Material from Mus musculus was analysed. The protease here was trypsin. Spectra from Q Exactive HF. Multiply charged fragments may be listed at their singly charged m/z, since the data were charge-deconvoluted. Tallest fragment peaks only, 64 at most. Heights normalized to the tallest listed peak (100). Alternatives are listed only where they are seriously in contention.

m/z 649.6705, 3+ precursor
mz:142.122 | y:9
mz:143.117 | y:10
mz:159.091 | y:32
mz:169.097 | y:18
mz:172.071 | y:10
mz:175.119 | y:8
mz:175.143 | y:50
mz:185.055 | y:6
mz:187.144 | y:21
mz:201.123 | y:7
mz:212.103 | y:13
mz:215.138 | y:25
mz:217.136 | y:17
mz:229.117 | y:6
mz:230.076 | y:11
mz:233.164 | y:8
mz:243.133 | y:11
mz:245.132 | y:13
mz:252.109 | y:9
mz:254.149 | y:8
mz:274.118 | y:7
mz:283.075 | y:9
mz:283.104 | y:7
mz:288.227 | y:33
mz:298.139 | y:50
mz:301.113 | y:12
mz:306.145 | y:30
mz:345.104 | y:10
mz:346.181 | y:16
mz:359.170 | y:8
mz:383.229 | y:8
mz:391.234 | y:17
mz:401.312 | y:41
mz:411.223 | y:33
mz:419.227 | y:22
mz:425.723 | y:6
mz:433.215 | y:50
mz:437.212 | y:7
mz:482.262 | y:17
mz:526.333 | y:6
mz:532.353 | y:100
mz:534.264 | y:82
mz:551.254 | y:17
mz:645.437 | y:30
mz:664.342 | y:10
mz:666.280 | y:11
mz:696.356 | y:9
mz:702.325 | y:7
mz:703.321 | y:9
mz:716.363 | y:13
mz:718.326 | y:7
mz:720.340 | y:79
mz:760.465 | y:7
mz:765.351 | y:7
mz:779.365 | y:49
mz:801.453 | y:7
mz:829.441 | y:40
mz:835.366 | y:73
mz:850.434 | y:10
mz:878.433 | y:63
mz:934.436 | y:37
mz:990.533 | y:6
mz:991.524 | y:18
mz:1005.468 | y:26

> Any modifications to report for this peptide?
None to report.

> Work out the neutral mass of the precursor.
From (m/z − 1.00728) × 3 we get 1945.990 Da.

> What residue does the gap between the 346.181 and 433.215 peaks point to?
The residue matching the gap of 87.034 is serine (S), residue mass 87.032.

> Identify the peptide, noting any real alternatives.
ITGFLPAEIAVDWTSNGR
Estimated confidence: 99%

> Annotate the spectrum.
159.091: immonium W, 175.119: y(1), 187.144: a(2), 215.138: b(2), 254.149: b(3)-H2O, 298.139: int(PAE), 306.145: int(TGF), 346.181: y(3), 391.234: a(4), 411.223: int(LPAE), 419.227: b(4), 433.215: y(4), 482.262: int(PAEIA), 534.264: y(5), 702.325: y(6)-H2O, 703.321: y(6)-NH3, 720.340: y(6), 801.453: a(8), 829.441: b(8), 835.366: y(7), 934.436: y(8), 1005.468: y(9)

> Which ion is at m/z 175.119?
What appears at m/z 175.119 is y(1), namely the last residue (R), charge 1+.